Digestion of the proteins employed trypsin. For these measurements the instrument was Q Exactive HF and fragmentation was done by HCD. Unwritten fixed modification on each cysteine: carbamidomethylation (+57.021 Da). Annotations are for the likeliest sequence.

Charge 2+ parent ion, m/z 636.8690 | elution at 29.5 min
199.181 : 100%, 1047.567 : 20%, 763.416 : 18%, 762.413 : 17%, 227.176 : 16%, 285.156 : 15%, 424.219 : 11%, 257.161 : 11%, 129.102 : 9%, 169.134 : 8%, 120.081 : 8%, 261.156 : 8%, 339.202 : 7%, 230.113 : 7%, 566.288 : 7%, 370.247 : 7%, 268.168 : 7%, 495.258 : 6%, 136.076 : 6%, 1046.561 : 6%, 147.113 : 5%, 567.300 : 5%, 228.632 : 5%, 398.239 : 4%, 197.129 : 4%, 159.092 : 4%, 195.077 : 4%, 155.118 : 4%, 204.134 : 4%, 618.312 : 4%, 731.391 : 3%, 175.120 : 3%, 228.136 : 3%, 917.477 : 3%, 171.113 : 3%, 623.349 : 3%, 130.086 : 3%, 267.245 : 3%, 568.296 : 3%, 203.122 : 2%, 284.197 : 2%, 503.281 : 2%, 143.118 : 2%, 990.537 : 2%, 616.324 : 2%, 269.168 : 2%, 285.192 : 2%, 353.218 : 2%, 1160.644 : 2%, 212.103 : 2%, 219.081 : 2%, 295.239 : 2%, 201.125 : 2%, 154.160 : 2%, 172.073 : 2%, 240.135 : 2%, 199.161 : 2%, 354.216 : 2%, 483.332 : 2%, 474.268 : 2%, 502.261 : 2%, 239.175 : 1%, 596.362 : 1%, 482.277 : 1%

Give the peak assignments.
147.113,y_1
204.134,y_2
261.156,y_3
424.219,y_4
495.258,y_5
566.288,y_6
762.413,y_8
1046.561,y_12
227.176,b_2
284.197,b_3
398.239,b_5
129.102,y_1-H2O
130.086,y_1-NH3
199.181,a_2
370.247,a_5
143.118,int. IG-CO
169.134,int. PV-CO
171.113,int. IG
172.073,int. GGG
197.129,int. PV
228.136,int. IGG
268.168,int. GLP
285.156,int. IGGG
339.202,int. PVAA
136.076,imm. Y

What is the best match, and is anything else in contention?
IIGGGLPVAAYGGK, high, 99%

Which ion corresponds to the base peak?
Ion a_2 is the peak at m/z 199.181: the first 2 residues (II), charge 1+, minus CO.